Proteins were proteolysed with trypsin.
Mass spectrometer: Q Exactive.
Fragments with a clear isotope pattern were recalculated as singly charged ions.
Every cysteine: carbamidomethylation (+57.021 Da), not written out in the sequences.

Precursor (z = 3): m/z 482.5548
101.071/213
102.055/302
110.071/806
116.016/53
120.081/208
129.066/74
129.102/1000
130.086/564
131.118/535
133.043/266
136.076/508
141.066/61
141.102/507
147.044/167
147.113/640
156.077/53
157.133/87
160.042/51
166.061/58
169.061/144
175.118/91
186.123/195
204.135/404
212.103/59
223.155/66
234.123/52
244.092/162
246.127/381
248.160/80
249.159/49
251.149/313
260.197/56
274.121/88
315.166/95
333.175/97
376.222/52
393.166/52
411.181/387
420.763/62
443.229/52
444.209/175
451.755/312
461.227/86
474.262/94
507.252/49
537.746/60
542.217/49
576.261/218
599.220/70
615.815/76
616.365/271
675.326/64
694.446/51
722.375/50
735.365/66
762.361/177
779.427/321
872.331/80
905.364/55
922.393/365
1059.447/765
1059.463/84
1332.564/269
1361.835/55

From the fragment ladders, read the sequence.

Since the precursor at m/z 482.5548 has charge 3+, its neutral mass is 1444.643 Da.

y series, reading in from the C-terminus, initial value water plus a proton (19.018):
y1 147.113: +128.095 = K
y2 204.135: +57.022 = G
y3 333.175: +129.040 = E
y4 461.227: +128.052 = Q
y5 576.261: +115.034 = D
y6 675.326: +99.065 = V
y7 762.361: +87.035 = S
y8 922.393: +160.032 = C(+57.02)
y9 1059.447: +137.054 = H
y11 1332.564: +273.117 = possibly C(+57.02) + L/I, or S + W (order not shown)
Whole peptide (MH+) minus the last y ion: 113.09 = L/I

Partial sequence: L<gap 273.117>HCSVDQEGK. Mass does not tell L from I, so L stands for either.

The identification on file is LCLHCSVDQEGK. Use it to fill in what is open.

273.117: C(+57.02)L, 273.115 by calculation
Its calculated mass is 1444.644 Da, and the precursor gives 1444.643.

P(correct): 99%
Peaks accounted for: 101.071 is Q immonium | 102.055 is E immonium | 110.071 is H immonium | 129.102 is y1-H2O+ | 130.086 is y1-NH3+ | 133.043 is C(cam) immonium | 147.113 is y1+ | 186.123 is y2-H2O+ | 204.135 is y2+ | 223.155 is internal LH-CO | 244.092 is internal DQ | 246.127 is a2+ | 251.149 is internal LH | 274.121 is b2+ | 315.166 is y3-H2O+ | 333.175 is y3+ | 411.181 is internal CLH | 443.229 is y4-H2O+ | 444.209 is y4-NH3+ | 461.227 is y4+ | 576.261 is y5+ | 675.326 is y6+ | 762.361 is y7+ | 905.364 is y8-NH3+ | 922.393 is y8+ | 1059.447 is y9+ | 1332.564 is y11+